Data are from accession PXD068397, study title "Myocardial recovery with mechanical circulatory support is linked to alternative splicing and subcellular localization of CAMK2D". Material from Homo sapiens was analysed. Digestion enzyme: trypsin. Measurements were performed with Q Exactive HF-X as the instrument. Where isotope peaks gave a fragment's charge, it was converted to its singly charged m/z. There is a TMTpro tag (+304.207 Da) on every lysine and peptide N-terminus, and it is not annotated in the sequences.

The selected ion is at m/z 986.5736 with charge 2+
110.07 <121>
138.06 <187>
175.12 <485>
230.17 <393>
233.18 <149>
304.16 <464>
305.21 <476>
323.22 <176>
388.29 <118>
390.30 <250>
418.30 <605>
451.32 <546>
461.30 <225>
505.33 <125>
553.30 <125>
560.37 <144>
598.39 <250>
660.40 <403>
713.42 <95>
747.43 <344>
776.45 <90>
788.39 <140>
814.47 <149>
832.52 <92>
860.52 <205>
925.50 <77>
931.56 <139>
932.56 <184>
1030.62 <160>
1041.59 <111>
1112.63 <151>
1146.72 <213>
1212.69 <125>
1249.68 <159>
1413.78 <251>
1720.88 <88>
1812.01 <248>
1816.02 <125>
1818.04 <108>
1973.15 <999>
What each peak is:
451.32,y1
598.39,y2
713.42,y3
814.47,y4
1041.59,y6
1112.63,y7
418.30,b1
505.33,b2
747.43,b4
860.52,b5
931.56,b6
1030.62,b7
925.50,y5-NH3
390.30,a1
832.52,a5
305.21,whole tag
Possible sequences:
* LSQNIAVQTDFK	confident, 99%
Mods: only the fixed ones
Calculated monoisotopic mass: 1971.1286 Da
Share of listed intensity explained: 40%
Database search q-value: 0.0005